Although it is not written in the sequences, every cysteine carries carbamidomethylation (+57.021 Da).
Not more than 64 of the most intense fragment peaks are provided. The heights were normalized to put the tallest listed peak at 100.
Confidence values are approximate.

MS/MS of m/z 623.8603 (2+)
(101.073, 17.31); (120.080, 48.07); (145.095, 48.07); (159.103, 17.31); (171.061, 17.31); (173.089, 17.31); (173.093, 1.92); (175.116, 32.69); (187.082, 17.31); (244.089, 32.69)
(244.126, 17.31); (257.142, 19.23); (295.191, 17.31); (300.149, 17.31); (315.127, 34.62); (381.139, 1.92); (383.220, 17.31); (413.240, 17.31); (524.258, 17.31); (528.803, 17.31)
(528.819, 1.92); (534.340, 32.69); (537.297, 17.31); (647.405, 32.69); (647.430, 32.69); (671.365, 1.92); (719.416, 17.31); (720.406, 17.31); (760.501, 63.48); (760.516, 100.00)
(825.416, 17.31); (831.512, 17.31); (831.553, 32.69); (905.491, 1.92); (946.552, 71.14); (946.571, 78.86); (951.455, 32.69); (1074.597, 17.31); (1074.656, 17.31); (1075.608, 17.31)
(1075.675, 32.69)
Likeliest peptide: TAQDALIFLVR (prob. 0.99)
PTMs: none
Formula: C57H95N15O16
Monoisotopic mass: 1245.7081 Da
Mass error: -1.7 ppm
Matched intensity: 43%
Bond coverage: 7 of 10
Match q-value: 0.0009
Measured neutral mass: 1245.706 Da
Residues the ladder does not order: T1-A2, F8-V10
Fragment ions: 946.571: y8; 760.501: y6; 120.080: F immonium; 145.095: a2; 315.127: int AQD; 175.116: y1; 534.340: y4; 647.430: y5; 831.553: y7; 101.073: Q immonium; 413.240: int DALI; 1074.656: y9; 173.093: b2; 528.819: y9-H2O 2+

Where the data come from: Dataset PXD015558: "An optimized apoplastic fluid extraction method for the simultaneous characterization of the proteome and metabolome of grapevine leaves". Source species: Vitis vinifera. Recorded for this sample: material: leaf apoplastic fluid; extract: apoplastic proteins, methanol/ammonium acetate precipitated, in-gel trypsin digest. The peptides result from digestion with trypsin. Instrument for these spectra: TripleTOF 6600.